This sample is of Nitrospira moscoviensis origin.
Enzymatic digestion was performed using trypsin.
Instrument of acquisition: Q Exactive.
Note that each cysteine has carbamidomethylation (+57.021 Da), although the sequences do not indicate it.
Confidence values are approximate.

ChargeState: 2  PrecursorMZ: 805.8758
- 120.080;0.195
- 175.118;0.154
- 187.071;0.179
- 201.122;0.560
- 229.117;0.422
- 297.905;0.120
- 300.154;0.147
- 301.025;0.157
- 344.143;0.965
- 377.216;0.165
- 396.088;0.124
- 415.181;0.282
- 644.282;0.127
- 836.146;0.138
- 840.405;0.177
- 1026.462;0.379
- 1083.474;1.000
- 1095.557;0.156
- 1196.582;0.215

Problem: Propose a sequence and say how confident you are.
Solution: DIDALGGEMNAFTTR
Confidence: very strong
Other possibilities: none close

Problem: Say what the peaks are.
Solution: 120.080 [imm. F], 175.118 [y1], 187.071 [internal-DA], 201.122 [a2], 229.117 [b2], 300.154 [internal-IDA], 344.143 [b3], 377.216 [y3], 415.181 [b4], 840.405 [y7], 1026.462 [y9], 1083.474 [y10], 1196.582 [y11]

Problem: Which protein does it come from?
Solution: Putative zinc protease YmxG (ymxG, A0A0K2GIT6), residues 67 to 81.

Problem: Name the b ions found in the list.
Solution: b2, b3 and b4.